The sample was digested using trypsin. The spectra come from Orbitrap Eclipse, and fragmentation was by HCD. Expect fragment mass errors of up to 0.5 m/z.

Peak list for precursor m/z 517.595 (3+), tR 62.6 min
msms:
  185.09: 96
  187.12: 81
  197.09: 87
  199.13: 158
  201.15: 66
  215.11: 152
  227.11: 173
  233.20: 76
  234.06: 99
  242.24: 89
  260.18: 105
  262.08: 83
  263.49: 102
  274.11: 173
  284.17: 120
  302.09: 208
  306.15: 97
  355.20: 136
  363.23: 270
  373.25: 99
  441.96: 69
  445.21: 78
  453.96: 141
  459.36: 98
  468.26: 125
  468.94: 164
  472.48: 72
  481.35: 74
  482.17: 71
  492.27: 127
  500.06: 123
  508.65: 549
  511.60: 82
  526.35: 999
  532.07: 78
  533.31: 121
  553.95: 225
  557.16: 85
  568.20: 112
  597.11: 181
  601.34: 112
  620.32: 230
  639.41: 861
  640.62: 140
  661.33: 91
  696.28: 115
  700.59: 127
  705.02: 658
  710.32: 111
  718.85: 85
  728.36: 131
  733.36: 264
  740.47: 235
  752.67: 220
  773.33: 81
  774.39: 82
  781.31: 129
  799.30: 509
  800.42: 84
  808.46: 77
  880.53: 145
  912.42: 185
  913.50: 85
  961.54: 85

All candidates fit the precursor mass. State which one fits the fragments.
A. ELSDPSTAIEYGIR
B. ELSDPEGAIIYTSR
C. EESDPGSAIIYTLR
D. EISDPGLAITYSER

ELSDPEGAIIYTSR, listed as B.

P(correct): 99%
Fragment annotation: 526.35: y4, 639.41: y5, 799.30: b8, 363.23: y3, 553.95: y10++, 912.42: b9, 215.11: a2, 880.53: y8, 728.36: b7, 710.32: b7-H2O, 913.50: b9 iso1, 800.42: b8 iso1, 262.08: y2, 445.21: b4